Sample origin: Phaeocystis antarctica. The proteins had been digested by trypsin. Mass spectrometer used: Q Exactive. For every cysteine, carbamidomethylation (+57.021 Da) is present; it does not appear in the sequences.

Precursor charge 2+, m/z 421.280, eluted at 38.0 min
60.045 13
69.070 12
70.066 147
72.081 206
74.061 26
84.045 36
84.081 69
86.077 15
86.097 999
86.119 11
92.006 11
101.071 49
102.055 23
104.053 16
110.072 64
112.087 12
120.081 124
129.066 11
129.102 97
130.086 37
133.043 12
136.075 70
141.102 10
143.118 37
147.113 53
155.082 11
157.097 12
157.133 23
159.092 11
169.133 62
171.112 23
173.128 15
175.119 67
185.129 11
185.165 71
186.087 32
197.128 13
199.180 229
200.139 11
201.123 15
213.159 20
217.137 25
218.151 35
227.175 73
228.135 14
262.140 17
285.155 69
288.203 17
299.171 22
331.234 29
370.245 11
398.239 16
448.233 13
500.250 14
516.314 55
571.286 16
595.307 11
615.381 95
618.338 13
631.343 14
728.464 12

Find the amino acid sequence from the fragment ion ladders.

Neutral precursor mass: 840.545 Da, from m/z 421.280 at charge 2+.

Here is the y series, read from the C-terminus and starting from water plus a proton (19.018):
y1 147.113: +128.095 = K
y2 218.151: +71.038 = A
y3 331.234: +113.083 = L/I
y5 516.314: +185.080 = a mass that would fit A + N, or G + Q
y6 615.381: +99.067 = V
y7 728.464: +113.083 = L/I
From the last y ion up to MH+: 113.09 = L/I

The steps fix LLV(185.080 Da)LAK, where a mass stands for residues that they leave open. Mass does not tell L from I, so L stands for either.

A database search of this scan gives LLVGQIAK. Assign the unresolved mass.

185.080 Da is GQ, whose residues add up to 185.080.
Peptide mass: 840.543 Da (calculated).

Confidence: firm
Ions assigned: 147.11 y1, 218.15 y2, 331.23 y3, 516.31 y5, 615.38 y6, 728.46 y7, 227.18 b2, 129.10 y1-H2O, 130.09 y1-NH3, 200.14 y2-H2O, 201.12 y2-NH3, 199.18 a2, 157.10 internal VG, 157.13 internal IA-CO, 185.13 internal IA, 185.17 internal LV-CO, 186.09 internal GQ, 213.16 internal LV, 285.16 internal VGQ, 299.17 internal GQI, 398.24 internal LVGQ, 72.08 V immonium, 84.05 Q-NH3 immonium, 84.08 K-NH3 immonium, 86.10 L/I immonium, 101.07 Q immonium